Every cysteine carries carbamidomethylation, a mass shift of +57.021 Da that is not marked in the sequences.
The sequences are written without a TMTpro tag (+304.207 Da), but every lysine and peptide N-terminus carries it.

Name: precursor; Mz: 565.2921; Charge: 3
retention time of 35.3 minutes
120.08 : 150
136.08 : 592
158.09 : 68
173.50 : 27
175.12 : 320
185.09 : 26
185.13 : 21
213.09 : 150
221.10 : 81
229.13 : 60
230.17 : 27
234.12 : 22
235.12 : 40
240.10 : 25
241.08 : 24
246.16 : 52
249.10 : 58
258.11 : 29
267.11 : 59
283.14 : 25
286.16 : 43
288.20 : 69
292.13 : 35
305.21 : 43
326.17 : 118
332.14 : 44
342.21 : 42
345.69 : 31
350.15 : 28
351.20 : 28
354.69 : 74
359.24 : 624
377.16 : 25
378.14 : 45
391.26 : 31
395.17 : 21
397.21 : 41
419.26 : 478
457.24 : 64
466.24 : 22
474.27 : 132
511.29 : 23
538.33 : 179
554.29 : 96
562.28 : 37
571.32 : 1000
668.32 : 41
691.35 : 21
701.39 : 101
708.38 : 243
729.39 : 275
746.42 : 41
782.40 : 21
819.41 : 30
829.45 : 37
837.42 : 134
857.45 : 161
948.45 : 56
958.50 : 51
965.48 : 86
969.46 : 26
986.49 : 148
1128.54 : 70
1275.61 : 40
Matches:
* NFYQEHPDLAR 99%
Molecular formula: C70[13C]7H113N19[15N]2O22
Error: +0.0 ppm
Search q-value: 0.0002
Organism: Rattus norvegicus
Stretches of unproven order: none
What each peak is:
120.08,immonium F
136.08,immonium Y
158.09,y1-NH3
175.12,y1
185.09,int PD-CO
185.13,int LA
213.09,int PD
229.13,y2-NH3
235.12,int HP
240.10,int QE-H2O
246.16,y2
249.10,int EH-H2O
258.11,int QE
267.11,int EH
286.16,y5^2
292.13,int YQ
305.21,cleaved tag
326.17,int PDL
342.21,y3-NH3
345.69,y6-H2O^2
350.15,int HPD
354.69,y6^2
359.24,y3
377.16,int QEH-H2O
391.26,a1
395.17,int QEH
397.21,int PDLA
419.26,b1
457.24,y4-NH3
474.27,y4
538.33,a2
554.29,y5-NH3
562.28,b6^2
571.32,y5
668.32,b8^2
691.35,y6-NH3
701.39,a3
708.38,y6
729.39,b3
819.41,y7-H2O
829.45,a4
837.42,y7
857.45,b4
948.45,y8-NH3
958.50,a5
965.48,y8
969.46,b5-NH3
986.49,b5
1128.54,y9
1275.61,y10

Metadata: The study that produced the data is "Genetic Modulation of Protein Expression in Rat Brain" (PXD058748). The sample was taken from Rattus norvegicus. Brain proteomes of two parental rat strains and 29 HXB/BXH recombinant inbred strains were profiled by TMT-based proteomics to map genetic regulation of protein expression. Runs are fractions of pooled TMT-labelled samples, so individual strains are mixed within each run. Sample details: material: whole brain. Digested with trypsin. Tandem mass spectra were obtained on Orbitrap Fusion by means of HCD fragmentation.